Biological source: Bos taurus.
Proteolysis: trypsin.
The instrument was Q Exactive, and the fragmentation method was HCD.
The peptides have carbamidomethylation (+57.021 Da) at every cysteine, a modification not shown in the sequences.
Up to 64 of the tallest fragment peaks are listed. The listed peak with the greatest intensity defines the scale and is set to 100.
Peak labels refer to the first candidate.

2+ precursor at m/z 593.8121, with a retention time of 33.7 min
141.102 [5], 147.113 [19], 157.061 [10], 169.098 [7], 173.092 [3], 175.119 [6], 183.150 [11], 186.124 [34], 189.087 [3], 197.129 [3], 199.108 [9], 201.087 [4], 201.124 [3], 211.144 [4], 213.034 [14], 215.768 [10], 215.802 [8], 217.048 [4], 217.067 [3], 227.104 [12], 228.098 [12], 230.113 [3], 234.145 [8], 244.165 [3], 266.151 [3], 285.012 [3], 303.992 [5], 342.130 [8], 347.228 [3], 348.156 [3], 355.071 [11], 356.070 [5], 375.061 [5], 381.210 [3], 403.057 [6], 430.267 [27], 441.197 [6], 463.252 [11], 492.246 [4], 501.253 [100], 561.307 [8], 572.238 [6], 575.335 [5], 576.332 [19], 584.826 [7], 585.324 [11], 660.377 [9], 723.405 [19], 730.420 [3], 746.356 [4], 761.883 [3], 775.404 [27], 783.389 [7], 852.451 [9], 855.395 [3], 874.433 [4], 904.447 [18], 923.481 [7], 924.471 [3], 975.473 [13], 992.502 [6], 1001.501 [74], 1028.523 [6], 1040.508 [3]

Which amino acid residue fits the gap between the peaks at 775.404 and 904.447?
Subtraction gives 129.043, which matches the residue mass of glutamate (E) (129.043).

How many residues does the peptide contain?
Number of residues: 11.

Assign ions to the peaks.
- 147.11: y1+
- 169.10: b2-NH3+
- 186.12: b2+
- 199.11: internal PE-CO
- 227.10: internal PE
- 266.15: b3-NH3+
- 342.13: internal PED
- 430.27: y4+
- 441.20: internal PEDV
- 492.25: y9-H2O++
- 501.25: y9++
- 561.31: y5+
- 572.24: internal PEDVM
- 660.38: y6+
- 775.40: y7+
- 904.45: y8+
- 1001.50: y9+
- 1040.51: b10+

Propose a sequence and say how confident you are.
GKPEDVMPSVK
How sure: confident, 99%
Close rivals: none in contention

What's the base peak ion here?
The ion y9++ accounts for m/z 501.253: the last 9 residues (PEDVMPSVK), charge 2+.

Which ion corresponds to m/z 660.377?
m/z 660.377 is labelled y6+, which refers to the last 6 residues (VMPSVK), charge 1+.

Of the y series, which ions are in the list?
y1, y4, y5, y6, y7, y8 and y9.